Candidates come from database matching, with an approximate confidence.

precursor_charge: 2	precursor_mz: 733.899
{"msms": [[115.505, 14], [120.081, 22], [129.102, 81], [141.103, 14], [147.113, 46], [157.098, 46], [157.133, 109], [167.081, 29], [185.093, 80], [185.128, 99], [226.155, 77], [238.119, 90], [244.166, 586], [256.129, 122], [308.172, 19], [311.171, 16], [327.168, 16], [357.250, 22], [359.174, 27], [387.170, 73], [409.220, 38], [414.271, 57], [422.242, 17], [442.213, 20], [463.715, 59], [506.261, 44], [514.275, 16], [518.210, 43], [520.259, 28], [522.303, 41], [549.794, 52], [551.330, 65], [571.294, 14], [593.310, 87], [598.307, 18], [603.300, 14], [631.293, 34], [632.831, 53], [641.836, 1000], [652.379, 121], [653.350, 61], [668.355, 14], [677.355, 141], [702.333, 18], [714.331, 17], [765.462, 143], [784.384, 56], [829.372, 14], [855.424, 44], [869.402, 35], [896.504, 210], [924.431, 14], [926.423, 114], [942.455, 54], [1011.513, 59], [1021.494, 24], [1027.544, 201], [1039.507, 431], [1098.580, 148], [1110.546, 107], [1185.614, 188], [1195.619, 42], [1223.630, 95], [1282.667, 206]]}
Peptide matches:
1. IAPSAMMLTHGIPK - 99%
PTMs: none
Chemical formula: C65H111N17O17S2
Share of listed intensity explained: 78%
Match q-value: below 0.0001
Fragment matches: 641.836 is y(12)++, 244.166 is y(2)+, 896.504 is y(8)+, 1282.667 is y(12)+, 1027.544 is y(9)+, 1185.614 is y(11)+, 1098.580 is y(10)+, 765.462 is y(7)+, 677.355 is y(13)++, 256.129 is int(APS), 652.379 is y(6)+, 157.133 is a(2)+, 1110.546 is b(11)+, 185.128 is b(2)+, 1223.630 is b(12)+, 238.119 is int(APS-H2O), 593.310 is y(11)++, 129.102 is y(1)-H2O+, 185.093 is int(PS), 226.155 is y(2)-H2O+, 387.170 is int(PSAM), 551.330 is y(5)+, 414.271 is y(4)+, 632.831 is y(12)-H2O++, 549.794 is y(10)++, 147.113 is y(1)+, 157.098 is int(PS-CO), 518.210 is int(PSAMM), 409.220 is int(LTHG), 631.293 is int(PSAMML), 167.081 is int(PS-H2O), 357.250 is y(3)+, 308.172 is int(HGI), 702.333 is b(7)+, 422.242 is b(5)-H2O+, 514.275 is y(9)++, 327.168 is int(APSA), 668.355 is y(13)-H2O++, 571.294 is b(6)+

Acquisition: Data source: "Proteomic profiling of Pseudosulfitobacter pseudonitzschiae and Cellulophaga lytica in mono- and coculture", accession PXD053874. The study covers Cellulophaga lytica and Pseudosulfitobacter pseudonitzschiae. Recorded for this sample: material: cells from agar colonies; medium: RMAR agar (1.2% agar). Proteolysis was carried out with trypsin. Measured on Orbitrap Exploris 480 (HCD).